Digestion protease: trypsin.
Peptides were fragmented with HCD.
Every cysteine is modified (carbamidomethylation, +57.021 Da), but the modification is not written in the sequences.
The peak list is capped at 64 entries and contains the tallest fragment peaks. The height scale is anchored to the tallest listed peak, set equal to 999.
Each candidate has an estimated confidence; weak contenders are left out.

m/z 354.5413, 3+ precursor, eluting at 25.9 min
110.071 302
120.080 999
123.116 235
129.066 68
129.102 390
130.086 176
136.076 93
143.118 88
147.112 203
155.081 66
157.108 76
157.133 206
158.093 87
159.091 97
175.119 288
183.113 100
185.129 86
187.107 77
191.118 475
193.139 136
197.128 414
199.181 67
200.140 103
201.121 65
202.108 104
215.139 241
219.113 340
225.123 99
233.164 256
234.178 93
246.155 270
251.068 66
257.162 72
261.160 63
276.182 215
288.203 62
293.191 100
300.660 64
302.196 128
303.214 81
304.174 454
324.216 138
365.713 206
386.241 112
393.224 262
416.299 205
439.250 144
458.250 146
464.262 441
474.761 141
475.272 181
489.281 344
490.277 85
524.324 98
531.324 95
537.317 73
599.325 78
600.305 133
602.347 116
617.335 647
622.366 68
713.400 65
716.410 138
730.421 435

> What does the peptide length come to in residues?
Peptide length = 9 residues.

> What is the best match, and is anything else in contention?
{"IAFLQGERK": "high"}

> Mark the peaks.
120.080 [imm(F)], 129.102 [y1-H2O], 130.086 [y1-NH3], 147.112 [y1], 157.133 [a2], 185.129 [b2], 300.660 [y5-NH3++], 303.214 [y2], 365.713 [y6++], 439.250 [y7++], 458.250 [b8++], 474.761 [y8++], 489.281 [y4], 599.325 [y5-H2O], 600.305 [y5-NH3], 617.335 [y5], 713.400 [y6-NH3], 730.421 [y6]